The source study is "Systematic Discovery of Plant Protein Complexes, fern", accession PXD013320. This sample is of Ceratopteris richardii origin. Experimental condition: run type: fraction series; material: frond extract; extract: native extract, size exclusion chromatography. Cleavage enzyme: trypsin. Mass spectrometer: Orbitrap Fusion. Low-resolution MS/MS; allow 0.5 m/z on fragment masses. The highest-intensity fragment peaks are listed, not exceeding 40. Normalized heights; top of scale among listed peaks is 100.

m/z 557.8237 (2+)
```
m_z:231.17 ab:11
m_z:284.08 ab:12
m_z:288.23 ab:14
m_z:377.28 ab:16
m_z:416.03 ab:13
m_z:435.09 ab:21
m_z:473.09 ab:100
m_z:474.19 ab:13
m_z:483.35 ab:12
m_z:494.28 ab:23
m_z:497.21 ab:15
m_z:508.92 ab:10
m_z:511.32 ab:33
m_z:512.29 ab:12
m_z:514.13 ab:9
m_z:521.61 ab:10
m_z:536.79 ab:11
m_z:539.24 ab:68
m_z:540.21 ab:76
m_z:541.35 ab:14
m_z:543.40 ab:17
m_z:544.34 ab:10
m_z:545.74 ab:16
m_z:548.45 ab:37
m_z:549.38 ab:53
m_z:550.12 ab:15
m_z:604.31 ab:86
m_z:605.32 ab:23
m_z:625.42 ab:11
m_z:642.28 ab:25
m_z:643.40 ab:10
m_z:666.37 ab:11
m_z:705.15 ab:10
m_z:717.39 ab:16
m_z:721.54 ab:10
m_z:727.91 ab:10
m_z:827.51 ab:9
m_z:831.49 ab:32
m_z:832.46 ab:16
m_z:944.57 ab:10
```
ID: GIINIMGQLR
How sure: 99%
Runners-up: n/a
Modified residues: none
Calculated monoisotopic mass: 1113.6328 Da
Mass error: -0.0 ppm
Explained intensity: 52%
Cleavages seen: 6 of 9
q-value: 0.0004
From protein: Dirigent protein (KP509_02G109500, A0A8T2VHM7)
Residues: 129-138
Species: Ceratopteris richardii
Neutral mass: 1113.633 Da
Fragment ions:
- 284.08: b3
- 288.23: y2
- 473.09: y8^2 or y4
- 483.35: a5
- 494.28: b5-NH3
- 511.32: b5
- 512.29: b5 isotope
- 548.45: precursor-H2O^2
- 604.31: y5
- 605.32: y5 isotope
- 625.42: b6-NH3
- 642.28: b6
- 643.40: b6 isotope
- 717.39: y6
- 827.51: b8
- 831.49: y7
- 832.46: y7 isotope
- 944.57: y8